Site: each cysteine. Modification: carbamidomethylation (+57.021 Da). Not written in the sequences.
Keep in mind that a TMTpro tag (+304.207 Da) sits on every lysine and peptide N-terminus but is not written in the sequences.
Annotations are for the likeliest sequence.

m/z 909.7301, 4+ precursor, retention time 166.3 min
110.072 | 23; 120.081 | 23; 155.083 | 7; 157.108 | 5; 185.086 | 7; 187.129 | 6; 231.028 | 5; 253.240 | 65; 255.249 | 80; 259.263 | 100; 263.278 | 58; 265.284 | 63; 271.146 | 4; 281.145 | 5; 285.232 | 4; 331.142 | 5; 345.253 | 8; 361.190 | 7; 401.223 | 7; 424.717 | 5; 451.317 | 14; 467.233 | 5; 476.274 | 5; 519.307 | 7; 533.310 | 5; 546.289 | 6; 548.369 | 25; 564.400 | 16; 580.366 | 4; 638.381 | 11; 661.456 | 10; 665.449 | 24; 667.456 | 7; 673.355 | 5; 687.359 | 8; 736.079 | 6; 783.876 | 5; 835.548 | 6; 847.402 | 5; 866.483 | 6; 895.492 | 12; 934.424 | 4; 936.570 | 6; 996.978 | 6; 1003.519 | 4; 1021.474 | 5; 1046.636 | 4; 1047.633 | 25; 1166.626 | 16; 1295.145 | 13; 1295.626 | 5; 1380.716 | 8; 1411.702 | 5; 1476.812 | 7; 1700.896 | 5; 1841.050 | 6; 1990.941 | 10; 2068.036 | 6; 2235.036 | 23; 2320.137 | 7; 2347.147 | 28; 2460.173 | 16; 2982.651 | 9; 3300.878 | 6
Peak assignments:
y1 451.317
y2 564.400
y3 665.449
y5 835.548
y7 1047.633
b2 476.274
b3 533.310
b6 847.402
b7 934.424
b8 1021.474
b17 1990.941
b19 2235.036
b22(2+) 1295.145
imm H 110.072
imm F 120.081
Ranking:
- NGGPGCSSLDGFLTEHGPFLIQPDGITLK | highly likely, 90%
Formula: C150[13C]14H257N37[15N]4O49S; Matched intensity: 22%; Bond coverage: 12 of 28; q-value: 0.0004; Precursor neutral mass: 3634.891 Da; Peptide ends: one end was not made by the enzyme

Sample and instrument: Sample origin: Cricetulus griseus. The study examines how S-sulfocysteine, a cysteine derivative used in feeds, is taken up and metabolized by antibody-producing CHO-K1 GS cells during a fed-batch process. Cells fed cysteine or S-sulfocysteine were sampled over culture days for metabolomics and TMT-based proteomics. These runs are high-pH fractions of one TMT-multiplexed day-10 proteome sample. Sample details: run type: fraction series; strain: CHO-K1 GS; material: cells; extract: tryptic peptides, high pH reversed-phase fraction; fraction: fraction 3. Proteins were digested with trypsin. Instrument | timsTOF Pro.